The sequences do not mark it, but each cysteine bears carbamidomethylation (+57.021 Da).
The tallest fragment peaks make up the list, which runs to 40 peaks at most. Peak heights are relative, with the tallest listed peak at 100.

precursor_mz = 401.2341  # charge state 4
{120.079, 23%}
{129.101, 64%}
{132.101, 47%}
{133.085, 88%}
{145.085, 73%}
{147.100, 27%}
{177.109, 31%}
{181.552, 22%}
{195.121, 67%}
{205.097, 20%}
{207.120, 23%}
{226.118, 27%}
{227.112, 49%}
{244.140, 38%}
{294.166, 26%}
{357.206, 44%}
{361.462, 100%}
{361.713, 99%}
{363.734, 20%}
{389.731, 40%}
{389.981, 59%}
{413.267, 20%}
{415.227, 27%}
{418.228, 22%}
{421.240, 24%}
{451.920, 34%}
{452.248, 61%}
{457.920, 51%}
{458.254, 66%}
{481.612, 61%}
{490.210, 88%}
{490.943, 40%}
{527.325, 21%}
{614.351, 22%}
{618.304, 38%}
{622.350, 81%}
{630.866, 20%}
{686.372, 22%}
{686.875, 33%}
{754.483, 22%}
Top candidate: SRMDKVERLKQVL
Chance of being right: 99%
Other contenders: none
Modifications: none | Elemental formula: C68H124N22O20S | Share of listed intensity explained: 33% | Protein: Lactotransferrin (LTF, P02788) | Location: 620-632 | Measured neutral mass: 1600.907 Da
Matched peaks:
- 132.101: y1
- 227.112: b2-NH3
- 244.140: b2
- 457.920: b11+++
- 458.254: b11+++ iso1
- 490.210: b4
- 490.943: b12+++
- 527.325: ERLK internal
- 618.304: b5
- 622.350: b10++
- 686.372: b11++
- 686.875: b11++ iso1

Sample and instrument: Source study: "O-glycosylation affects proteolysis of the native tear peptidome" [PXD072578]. The analysed material came from Homo sapiens. The sample: material: tear fluid; extract: endogenous peptides (10 kDa filtrate). Proteolytic digestion was not part of the sample preparation. Acquisition: HCD on Orbitrap Eclipse.